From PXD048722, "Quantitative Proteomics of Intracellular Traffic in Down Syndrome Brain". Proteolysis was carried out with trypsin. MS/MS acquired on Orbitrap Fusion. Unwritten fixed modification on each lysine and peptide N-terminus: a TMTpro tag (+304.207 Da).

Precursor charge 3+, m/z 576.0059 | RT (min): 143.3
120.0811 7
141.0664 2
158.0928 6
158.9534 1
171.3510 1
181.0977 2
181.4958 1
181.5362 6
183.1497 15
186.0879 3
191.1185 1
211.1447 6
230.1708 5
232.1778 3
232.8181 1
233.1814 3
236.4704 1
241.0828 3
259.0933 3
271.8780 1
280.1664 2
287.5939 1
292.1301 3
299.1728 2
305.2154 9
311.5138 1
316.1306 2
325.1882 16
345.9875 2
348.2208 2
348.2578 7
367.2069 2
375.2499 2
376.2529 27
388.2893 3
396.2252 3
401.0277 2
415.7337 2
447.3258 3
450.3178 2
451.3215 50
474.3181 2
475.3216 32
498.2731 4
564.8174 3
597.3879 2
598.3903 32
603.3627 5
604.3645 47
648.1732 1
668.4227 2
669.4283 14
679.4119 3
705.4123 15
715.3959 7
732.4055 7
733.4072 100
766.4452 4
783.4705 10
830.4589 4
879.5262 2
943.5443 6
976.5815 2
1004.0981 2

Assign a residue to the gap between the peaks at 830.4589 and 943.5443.
Gap: 113.0854 | Match: leucine or isoleucine (L/I) | Residue mass: 113.0841

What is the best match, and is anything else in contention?
1. AVEEPLNAFK (0.99)

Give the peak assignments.
120.0811: imm. F, 158.0928: int NA-CO, 183.1497: int PL-CO, 186.0879: int NA, 211.1447: int PL, 241.0828: int EE-H2O, 259.0933: int EE, 299.1728: int LNA, 305.2154: whole tag, 325.1882: int PLN, 348.2578: a1+, 376.2529: b1+, 396.2252: int PLNA, 447.3258: a2+, 451.3215: y1+, 475.3216: b2+, 598.3903: y2+, 604.3645: b3+, 669.4283: y3+, 705.4123: a4+, 715.3959: b4-H2O+, 733.4072: b4+, 766.4452: y4-NH3+, 783.4705: y4+, 830.4589: b5+, 879.5262: y5-NH3+, 943.5443: b6+, 976.5815: y6-NH3+

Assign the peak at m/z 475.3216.
Peak m/z 475.3216 -> b2+: the first 2 residues (AV), charge 1+.